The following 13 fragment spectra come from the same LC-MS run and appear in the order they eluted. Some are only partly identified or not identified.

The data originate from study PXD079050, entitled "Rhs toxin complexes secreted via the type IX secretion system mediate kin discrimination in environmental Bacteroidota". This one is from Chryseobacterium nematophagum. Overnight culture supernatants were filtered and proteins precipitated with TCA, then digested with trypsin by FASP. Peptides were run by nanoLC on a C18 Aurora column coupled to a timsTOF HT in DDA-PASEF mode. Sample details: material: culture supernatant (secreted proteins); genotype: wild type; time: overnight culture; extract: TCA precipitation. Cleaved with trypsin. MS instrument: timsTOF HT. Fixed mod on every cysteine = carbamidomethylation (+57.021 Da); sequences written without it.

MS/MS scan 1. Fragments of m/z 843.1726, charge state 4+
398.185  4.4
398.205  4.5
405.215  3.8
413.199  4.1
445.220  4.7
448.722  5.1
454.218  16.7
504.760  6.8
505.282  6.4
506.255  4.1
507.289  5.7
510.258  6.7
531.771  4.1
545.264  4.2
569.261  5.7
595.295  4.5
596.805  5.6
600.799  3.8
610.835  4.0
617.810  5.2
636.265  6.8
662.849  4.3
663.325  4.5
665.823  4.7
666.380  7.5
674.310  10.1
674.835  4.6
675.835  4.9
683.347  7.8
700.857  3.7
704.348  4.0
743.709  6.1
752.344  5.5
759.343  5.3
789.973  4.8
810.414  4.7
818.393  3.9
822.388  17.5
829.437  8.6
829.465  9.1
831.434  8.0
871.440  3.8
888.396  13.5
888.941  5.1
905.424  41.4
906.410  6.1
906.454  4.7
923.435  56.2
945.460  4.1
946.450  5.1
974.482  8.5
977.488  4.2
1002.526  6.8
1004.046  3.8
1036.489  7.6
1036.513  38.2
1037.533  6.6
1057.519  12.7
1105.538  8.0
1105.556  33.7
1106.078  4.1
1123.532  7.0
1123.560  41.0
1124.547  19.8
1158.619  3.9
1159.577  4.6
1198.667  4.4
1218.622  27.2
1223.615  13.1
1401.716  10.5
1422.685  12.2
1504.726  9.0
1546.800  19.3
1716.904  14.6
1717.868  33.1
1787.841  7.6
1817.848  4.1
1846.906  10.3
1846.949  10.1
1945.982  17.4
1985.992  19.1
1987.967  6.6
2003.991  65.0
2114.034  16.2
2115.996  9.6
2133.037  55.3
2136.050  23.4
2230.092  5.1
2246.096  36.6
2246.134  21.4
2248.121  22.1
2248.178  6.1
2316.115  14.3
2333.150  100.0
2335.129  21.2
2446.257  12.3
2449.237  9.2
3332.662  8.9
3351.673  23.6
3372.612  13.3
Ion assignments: nothing assigned
Suggested sequence: not identified
Precursor neutral mass: 3368.661 Da
Several fragments fit a peptide of similar m/z: FREAGNFTISLEGTEGLFSNGQAIYLYDKK [z=4] - y(5) (666.380); b(7) (822.388); b(8) (923.435); b(10) (1123.560); y(13) (1546.800); y(15) (1716.904); y(19) (2133.037); y(20) (2246.134); y(22) (2446.257)

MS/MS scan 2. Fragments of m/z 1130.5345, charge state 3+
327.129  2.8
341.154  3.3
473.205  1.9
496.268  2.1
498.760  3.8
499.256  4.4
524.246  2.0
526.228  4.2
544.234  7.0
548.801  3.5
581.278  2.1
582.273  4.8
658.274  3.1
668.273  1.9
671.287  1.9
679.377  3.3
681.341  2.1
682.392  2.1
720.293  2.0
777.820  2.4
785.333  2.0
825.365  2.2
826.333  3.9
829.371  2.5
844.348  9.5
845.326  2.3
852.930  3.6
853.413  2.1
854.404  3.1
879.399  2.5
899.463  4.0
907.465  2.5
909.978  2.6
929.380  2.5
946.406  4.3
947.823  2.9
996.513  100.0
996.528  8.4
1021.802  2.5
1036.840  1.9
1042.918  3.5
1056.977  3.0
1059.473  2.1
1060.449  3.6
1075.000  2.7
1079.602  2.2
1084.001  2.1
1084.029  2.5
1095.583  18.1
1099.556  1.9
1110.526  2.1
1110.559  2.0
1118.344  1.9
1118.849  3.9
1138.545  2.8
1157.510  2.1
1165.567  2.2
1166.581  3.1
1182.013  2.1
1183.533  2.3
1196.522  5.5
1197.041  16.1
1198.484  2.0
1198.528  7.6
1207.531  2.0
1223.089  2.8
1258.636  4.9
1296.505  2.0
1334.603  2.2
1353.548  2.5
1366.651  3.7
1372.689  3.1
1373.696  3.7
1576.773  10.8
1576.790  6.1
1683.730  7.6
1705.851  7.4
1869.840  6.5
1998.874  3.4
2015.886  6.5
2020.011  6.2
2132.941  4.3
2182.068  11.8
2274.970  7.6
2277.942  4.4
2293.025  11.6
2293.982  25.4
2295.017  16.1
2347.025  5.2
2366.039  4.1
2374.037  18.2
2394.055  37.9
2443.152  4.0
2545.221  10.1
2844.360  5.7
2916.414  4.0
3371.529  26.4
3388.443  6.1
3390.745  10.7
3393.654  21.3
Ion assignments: nothing assigned
Suggested sequence: no confident match
Precursor neutral mass: 3388.582 Da
Several fragments fit a peptide of similar m/z: ETQNANWTNFYSNIQGFNYVPGYEYVLR [z=3] - b(5) (544.234); b(6) (658.274); y(5) (679.377); y(7) (899.463); y(8) (996.513); y(9) (1095.583); y(11) (1372.689); y(13) (1576.773); b(14) (1683.730); b(17) (2015.886); y(18) (2182.068)

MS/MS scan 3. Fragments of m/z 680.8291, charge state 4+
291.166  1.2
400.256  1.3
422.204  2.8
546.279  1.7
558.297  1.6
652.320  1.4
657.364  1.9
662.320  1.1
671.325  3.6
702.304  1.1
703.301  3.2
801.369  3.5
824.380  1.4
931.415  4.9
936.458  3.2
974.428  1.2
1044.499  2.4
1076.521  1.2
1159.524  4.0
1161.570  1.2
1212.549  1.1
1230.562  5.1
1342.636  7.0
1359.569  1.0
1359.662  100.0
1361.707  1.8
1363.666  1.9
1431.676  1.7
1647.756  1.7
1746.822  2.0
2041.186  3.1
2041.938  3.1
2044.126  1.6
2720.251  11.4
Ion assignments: nothing assigned
Suggested sequence: no peptide assigned
Precursor neutral mass: 2719.287 Da

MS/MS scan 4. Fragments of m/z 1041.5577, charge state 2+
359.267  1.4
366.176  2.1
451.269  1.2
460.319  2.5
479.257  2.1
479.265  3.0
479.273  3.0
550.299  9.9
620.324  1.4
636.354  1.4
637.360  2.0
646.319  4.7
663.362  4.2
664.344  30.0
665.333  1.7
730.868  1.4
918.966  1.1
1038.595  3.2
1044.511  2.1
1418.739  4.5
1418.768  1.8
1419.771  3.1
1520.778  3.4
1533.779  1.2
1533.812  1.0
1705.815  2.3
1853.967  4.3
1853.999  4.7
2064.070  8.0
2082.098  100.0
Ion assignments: nothing assigned
Suggested sequence: unknown
Precursor neutral mass: 2081.101 Da

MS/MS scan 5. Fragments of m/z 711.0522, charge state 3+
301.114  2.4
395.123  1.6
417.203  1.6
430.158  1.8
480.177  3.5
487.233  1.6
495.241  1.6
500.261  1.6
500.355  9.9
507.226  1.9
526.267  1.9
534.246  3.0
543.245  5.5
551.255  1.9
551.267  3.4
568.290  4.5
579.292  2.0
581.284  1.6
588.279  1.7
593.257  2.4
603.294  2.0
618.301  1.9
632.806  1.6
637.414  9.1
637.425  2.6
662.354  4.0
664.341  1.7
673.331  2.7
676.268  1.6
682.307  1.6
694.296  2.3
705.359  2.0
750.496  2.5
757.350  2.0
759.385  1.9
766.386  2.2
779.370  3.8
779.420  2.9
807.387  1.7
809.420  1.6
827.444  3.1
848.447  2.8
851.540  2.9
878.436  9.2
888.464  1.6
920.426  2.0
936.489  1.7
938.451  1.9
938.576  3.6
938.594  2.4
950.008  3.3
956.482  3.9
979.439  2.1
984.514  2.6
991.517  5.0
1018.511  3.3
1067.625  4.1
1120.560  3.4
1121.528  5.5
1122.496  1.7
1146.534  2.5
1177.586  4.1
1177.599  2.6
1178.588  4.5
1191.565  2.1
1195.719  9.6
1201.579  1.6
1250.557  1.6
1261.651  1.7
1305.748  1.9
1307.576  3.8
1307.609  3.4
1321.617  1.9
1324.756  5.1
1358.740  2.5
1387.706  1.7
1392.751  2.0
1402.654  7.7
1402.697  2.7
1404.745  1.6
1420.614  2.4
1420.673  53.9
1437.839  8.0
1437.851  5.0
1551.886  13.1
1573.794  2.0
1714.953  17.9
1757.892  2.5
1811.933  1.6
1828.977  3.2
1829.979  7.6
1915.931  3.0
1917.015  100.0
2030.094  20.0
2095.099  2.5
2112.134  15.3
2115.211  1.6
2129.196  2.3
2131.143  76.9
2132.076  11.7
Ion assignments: nothing assigned
Suggested sequence: unidentified
Precursor neutral mass: 2130.135 Da

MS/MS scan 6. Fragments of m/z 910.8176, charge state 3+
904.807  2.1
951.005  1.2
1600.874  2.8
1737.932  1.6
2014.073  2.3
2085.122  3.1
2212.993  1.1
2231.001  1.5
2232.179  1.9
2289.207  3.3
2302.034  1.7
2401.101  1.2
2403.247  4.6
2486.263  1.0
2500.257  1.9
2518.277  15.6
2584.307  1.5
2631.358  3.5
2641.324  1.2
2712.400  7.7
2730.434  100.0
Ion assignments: nothing assigned
Suggested sequence: no reliable match
Precursor neutral mass: 2729.431 Da

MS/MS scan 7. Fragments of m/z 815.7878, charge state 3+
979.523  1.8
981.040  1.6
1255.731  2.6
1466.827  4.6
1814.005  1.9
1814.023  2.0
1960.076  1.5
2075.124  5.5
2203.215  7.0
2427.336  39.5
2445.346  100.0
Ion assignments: nothing assigned
Suggested sequence: no peptide assigned
Precursor neutral mass: 2444.342 Da

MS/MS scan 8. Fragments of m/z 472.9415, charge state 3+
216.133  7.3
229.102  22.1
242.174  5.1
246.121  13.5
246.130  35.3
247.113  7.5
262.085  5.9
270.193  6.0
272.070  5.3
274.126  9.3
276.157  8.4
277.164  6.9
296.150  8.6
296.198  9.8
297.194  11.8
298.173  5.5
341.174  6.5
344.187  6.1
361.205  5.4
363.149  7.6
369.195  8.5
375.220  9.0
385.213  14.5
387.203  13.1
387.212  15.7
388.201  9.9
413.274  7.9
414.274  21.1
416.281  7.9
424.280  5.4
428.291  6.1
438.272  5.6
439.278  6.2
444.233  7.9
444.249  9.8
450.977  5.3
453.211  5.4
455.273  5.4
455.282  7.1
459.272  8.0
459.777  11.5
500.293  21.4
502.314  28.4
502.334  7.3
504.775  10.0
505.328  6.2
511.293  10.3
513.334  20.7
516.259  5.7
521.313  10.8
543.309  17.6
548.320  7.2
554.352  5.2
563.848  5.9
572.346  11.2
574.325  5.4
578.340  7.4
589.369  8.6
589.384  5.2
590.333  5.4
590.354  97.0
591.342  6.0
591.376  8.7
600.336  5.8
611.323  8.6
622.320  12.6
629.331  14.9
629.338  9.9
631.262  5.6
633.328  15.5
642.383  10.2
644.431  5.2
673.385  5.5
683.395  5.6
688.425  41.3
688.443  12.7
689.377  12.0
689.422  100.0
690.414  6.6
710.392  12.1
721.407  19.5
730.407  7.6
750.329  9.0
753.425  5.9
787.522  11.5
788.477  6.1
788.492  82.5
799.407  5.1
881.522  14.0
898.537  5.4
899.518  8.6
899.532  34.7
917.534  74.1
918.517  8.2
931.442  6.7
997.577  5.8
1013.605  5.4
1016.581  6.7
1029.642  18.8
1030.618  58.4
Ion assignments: nothing assigned
Suggested sequence: not identified
Precursor neutral mass: 1415.803 Da
Several fragments fit a peptide of similar m/z: CILLEVVSKVQK [z=3] - b(3) (387.203); b(4) (500.293); y(4) (502.334); y(5) (589.369); b(5) (629.331)

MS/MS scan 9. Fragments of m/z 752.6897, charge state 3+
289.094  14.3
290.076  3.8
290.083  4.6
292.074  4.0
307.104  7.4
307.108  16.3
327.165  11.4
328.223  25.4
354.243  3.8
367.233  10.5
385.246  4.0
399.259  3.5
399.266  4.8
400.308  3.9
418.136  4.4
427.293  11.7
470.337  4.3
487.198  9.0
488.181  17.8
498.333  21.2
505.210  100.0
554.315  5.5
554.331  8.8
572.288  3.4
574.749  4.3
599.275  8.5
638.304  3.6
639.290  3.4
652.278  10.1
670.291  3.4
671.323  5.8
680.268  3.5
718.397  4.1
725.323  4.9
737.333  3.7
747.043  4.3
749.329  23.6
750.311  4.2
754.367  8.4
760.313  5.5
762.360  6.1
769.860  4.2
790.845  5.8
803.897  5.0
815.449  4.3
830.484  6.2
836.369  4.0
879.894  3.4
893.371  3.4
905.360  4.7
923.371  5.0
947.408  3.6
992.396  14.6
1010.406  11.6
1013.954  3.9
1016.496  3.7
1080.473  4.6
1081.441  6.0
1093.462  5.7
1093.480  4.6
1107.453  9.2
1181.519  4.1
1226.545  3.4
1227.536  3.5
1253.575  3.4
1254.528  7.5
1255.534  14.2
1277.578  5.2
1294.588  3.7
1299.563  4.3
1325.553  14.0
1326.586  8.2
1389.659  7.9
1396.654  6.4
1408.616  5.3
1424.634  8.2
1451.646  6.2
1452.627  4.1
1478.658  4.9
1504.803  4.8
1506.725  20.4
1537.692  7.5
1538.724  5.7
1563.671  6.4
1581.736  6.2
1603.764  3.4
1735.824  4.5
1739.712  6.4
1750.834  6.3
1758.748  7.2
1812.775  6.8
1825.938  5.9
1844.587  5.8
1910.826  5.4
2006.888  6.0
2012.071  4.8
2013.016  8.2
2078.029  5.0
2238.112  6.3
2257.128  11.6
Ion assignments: nothing assigned
Suggested sequence: unknown
Precursor neutral mass: 2255.047 Da

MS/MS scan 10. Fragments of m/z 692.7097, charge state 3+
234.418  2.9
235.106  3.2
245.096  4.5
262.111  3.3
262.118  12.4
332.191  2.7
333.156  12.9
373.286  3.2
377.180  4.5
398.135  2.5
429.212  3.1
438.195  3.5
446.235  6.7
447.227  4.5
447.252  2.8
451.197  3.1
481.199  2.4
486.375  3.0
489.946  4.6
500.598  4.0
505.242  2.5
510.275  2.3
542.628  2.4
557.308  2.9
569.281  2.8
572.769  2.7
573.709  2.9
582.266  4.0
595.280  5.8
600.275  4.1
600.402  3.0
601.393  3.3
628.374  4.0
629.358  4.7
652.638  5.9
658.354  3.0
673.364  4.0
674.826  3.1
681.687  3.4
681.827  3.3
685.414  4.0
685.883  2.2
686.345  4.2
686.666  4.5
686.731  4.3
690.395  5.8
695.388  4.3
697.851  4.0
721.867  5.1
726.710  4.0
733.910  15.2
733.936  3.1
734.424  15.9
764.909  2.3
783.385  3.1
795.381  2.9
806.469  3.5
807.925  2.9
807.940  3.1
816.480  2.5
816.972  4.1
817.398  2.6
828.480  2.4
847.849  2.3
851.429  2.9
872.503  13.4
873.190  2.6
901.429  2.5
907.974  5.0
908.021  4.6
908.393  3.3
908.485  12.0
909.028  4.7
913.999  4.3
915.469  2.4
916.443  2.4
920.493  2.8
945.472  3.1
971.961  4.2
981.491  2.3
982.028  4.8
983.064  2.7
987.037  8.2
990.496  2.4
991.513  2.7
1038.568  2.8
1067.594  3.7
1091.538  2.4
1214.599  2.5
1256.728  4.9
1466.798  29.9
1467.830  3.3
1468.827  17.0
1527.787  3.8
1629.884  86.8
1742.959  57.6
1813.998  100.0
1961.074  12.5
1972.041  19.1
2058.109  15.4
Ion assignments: nothing assigned
Suggested sequence: no confident match
Precursor neutral mass: 2075.107 Da
Several fragments fit a peptide of similar m/z: NFAIYPNPSKDEVNILLK [z=3] - b(2) (262.118); b(3) (333.156); y(14) (1629.884); y(15) (1742.959); y(16) (1813.998); y(17) (1961.074)

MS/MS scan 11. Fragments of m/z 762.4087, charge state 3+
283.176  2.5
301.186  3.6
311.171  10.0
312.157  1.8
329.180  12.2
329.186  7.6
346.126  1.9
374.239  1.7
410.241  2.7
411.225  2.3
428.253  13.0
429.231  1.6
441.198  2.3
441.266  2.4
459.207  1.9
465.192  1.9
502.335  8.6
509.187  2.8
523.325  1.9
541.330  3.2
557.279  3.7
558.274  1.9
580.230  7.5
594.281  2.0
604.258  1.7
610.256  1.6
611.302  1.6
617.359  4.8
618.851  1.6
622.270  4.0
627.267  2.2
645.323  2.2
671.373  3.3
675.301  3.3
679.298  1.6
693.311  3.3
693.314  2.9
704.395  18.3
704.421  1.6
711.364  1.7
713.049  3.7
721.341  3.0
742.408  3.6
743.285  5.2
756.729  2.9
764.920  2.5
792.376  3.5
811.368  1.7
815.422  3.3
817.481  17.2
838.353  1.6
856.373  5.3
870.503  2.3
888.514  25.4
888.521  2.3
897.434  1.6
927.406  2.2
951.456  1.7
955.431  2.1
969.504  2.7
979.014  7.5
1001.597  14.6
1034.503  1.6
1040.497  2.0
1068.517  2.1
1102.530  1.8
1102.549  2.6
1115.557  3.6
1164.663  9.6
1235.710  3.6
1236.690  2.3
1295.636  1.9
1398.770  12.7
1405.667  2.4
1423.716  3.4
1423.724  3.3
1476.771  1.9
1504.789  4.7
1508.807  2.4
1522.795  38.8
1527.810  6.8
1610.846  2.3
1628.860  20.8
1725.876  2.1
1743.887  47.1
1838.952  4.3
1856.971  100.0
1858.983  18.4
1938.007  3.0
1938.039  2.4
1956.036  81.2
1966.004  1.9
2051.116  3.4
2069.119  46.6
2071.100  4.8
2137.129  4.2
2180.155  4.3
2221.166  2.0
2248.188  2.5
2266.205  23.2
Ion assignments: y(17) (1856.971); y(18) (1956.036); y(16) (1743.887); y(19) (2069.119); y(9) (888.514); y(15) (1628.860); y(7) (704.395); y(8) (817.481); y(10) (1001.597); b(4) (428.253); y(13) (1398.770); b(3) (329.180); b(3)-H2O (311.171); y(11) (1164.663); y(5) (502.335); y(14) (1527.810); y(6) (617.359); y(17)-H2O (1838.952); a(3) (301.186); y(12) (1235.710); y(19)-H2O (2051.116); b(5) (541.330); y(18)-H2O (1938.007); internal DTEY (509.187); y(18)-H2O^2 (969.504); b(4)-H2O (410.241); b(10)-H2O (1102.549); b(4)-NH3 (411.225); y(9)-H2O (870.503); y(15)-H2O (1610.846); y(16)-H2O (1725.876); b(5)-H2O (523.325); internal DTE (346.126); internal LDTE (459.207); b(3)-NH3 (312.157); y(4) (374.239)
Suggested sequence: NTLVLDTEYAYIALSDKGVAK via the M+1 peak
Reliability: good, 90%
Elemental formula: C103H166N24O34; Precursor neutral mass: 2284.204 Da (M+1 peak)

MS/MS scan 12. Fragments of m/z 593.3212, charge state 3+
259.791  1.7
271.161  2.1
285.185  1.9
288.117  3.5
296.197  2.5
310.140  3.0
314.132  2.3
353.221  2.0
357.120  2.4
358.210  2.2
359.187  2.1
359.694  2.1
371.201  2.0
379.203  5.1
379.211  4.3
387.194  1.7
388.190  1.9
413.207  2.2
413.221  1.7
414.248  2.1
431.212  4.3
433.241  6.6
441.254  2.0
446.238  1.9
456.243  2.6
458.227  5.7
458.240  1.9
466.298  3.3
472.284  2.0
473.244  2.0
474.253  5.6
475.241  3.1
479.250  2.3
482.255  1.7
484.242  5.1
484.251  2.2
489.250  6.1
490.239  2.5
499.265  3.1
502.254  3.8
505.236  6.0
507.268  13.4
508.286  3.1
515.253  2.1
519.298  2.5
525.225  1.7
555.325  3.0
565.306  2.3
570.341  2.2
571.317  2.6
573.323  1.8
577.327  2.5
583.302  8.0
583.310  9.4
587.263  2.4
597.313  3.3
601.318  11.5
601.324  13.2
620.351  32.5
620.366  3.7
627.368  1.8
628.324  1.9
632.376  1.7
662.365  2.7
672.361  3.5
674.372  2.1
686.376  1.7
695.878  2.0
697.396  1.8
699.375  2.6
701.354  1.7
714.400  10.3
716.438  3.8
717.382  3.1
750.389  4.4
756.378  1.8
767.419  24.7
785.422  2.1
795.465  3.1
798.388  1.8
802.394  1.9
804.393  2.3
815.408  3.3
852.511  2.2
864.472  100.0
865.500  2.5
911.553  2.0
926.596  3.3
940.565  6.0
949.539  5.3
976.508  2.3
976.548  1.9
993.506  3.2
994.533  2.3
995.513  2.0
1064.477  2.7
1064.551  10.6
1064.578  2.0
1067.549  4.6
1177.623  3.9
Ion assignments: nothing assigned
Suggested sequence: no reliable match
Precursor neutral mass: 1776.942 Da

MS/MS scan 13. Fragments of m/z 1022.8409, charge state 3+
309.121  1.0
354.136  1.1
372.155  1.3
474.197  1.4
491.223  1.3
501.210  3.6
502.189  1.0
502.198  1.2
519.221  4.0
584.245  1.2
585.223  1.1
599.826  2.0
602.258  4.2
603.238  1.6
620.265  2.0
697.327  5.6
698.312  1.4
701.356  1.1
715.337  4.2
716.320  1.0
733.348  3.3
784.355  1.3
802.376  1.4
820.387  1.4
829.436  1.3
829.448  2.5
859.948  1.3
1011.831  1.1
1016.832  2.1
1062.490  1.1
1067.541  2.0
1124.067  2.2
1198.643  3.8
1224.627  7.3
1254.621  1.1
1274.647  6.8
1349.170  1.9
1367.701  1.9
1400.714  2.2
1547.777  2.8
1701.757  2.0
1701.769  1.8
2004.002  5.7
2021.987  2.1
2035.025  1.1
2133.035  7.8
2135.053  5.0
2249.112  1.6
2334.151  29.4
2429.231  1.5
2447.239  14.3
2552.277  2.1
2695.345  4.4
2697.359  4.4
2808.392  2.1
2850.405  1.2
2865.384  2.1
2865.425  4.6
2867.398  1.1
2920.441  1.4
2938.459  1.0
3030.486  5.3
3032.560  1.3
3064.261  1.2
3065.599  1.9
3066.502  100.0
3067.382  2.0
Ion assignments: y(19) (2133.035); y(18) (2004.002); y(26) (2865.425); b(7)-H2O (715.337); b(6)-H2O (602.258); b(5) (519.221); y(10) (1198.643); b(5)-H2O (501.210); b(7) (733.348); y(6) (829.448); y(25) (2808.392); p-NH3^3 (1016.832); y(10)^2 (599.826); b(6) (620.265); b(6)-NH3 (603.238); y(22)-NH3 (2429.231); b(8)-H2O (802.376); b(8) (820.387); a(5) (491.223); b(4) (372.155); b(10) (1062.490); b(4)-H2O (354.136); b(7)-NH3 (716.320); b(5)-NH3 (502.189)
Suggested sequence: EAGNFTISLEGTEGLFSNGQAIYLYDKK via the M+1 peak
Reliability: good, 90%
Elemental formula: C138H209N33O46; Precursor neutral mass: 3065.501 Da (M+1 peak)